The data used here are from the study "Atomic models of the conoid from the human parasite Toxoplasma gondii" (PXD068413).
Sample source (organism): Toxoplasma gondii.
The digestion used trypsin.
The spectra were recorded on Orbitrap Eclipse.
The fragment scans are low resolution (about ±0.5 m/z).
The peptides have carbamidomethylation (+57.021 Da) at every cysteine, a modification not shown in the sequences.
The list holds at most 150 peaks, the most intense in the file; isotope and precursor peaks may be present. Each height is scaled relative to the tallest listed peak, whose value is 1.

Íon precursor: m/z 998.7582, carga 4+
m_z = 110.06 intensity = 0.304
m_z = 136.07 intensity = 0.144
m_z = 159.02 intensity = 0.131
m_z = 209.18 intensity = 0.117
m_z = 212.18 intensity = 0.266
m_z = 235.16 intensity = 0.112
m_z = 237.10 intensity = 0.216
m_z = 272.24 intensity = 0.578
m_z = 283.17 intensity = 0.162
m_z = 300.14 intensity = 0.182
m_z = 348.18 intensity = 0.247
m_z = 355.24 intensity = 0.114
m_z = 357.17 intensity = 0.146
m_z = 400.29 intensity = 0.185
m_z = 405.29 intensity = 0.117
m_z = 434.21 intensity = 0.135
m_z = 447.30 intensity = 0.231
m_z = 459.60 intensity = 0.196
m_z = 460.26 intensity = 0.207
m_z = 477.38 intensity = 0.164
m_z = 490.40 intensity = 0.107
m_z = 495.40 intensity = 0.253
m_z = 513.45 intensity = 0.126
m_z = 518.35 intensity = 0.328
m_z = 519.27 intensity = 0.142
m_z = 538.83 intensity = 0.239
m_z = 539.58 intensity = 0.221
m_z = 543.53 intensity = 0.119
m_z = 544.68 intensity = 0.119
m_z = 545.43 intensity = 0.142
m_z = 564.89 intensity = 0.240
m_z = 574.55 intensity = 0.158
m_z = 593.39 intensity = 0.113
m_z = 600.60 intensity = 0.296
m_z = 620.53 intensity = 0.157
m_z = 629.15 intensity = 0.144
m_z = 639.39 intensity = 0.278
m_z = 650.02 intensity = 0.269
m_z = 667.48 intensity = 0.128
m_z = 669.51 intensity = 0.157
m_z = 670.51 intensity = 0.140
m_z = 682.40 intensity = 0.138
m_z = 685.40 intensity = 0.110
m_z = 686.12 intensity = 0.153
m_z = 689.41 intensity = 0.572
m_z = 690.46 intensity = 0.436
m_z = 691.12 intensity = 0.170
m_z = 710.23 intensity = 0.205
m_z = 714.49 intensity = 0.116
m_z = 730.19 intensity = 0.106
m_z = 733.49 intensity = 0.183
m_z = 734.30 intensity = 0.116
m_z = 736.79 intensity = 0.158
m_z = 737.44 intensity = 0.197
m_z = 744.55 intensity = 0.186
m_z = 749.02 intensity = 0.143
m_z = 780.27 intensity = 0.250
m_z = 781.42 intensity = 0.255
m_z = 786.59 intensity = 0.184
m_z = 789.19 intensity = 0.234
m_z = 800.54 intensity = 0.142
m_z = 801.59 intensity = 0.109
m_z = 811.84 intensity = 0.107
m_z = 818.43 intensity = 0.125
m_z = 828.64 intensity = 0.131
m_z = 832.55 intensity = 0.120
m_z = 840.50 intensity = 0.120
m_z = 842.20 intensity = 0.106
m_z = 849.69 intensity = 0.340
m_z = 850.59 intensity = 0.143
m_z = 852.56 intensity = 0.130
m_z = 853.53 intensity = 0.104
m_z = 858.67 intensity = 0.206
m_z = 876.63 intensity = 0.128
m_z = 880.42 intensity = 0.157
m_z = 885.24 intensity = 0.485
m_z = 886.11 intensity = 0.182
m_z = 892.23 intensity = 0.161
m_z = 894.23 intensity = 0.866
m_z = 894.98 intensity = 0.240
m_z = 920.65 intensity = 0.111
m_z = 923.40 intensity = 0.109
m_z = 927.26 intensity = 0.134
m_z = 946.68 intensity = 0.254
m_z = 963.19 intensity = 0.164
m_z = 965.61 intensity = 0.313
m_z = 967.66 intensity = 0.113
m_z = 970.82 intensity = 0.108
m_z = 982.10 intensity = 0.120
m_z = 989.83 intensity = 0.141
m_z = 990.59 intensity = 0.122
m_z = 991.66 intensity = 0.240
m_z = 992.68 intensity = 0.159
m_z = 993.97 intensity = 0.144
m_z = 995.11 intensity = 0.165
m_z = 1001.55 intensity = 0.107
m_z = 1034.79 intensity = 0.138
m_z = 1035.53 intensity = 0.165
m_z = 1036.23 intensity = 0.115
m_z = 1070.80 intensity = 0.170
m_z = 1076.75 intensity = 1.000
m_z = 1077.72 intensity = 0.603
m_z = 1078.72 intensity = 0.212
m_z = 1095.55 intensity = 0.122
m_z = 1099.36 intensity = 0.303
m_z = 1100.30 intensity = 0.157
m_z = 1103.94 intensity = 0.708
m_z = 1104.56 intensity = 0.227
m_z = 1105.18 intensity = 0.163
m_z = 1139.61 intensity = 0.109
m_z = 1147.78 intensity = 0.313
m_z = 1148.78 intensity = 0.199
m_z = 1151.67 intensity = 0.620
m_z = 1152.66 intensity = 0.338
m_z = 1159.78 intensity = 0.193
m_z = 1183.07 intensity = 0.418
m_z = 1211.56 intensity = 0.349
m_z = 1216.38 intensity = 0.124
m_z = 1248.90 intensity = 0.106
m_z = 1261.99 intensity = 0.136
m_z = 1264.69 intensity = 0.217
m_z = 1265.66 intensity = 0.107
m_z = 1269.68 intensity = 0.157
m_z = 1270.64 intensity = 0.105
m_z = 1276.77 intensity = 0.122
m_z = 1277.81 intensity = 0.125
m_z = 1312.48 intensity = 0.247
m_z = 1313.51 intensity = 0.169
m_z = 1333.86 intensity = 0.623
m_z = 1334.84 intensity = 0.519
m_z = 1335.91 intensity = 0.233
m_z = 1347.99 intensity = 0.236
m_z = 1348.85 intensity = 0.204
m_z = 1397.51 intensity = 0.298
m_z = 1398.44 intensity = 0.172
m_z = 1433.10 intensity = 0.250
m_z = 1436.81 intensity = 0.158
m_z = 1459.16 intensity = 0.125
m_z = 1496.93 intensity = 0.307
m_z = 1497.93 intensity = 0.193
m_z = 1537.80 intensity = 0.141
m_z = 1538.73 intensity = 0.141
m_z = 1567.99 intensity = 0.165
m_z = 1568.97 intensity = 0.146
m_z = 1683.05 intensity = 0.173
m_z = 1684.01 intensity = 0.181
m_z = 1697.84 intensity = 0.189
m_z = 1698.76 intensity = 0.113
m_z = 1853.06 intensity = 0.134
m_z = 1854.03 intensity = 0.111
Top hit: LPHVAPFSAAHAVASDGSAPNAAGLDAYGEAPFYGVLKPR (0.99)
Modifications: none | Chemical formula: C182H271N49O53 | Monoisotopic mass: 3991.0017 Da | Intensity explained: 45% | Bonds covered: 26 of 39 | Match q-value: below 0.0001 | Protein's organism: Toxoplasma gondii | Residues the ladder does not order: L1-V4, P6-S8, S15-D16, G17-S18, P20-A23, P32-F33, G35-V36, P39-R40
Ion assignments:
- imm(H), 110.06
- y2, 272.24
- y3, 400.29
- b4, 447.30
- a5 or y8(2+), 490.40
- y4-H2O, 495.40
- y4, 513.45
- b5, 518.35
- b5 isotope, 519.27
- b11(2+), 564.89
- y10(2+), 574.55
- b12(2+), 600.60
- b13(2+), 650.02
- y6, 669.51
- b7-H2O, 744.55
- y13(2+), 749.02
- b16(2+), 786.59
- y7, 832.55
- y15(2+), 842.20
- b8, 849.69
- b8 isotope, 850.59
- b18(2+), 858.67
- b19(2+), 894.23
- b9, 920.65
- y17(2+), 927.26
- b10, 991.66
- b10 isotope, 992.68
- b23(2+), 1070.80
- y9, 1076.75
- y9 isotope, 1077.72
- b24(2+), 1099.36
- y21(2+), 1103.94
- y10, 1147.78
- y10 isotope, 1148.78
- y23(2+) or y36(3+), 1183.07
- y24(2+), 1211.56
- b27(2+), 1248.90
- y11, 1276.77
- y26(2+), 1312.48
- y12, 1333.86
- y12 isotope, 1334.84
- y27(2+), 1347.99
- y28(2+), 1397.51
- y29(2+), 1433.10
- y13, 1496.93
- y13 isotope, 1497.93
- y14, 1567.99
- y14 isotope, 1568.97
- y15, 1683.05
- y15 isotope, 1684.01
- y17, 1853.06
- y17 isotope, 1854.03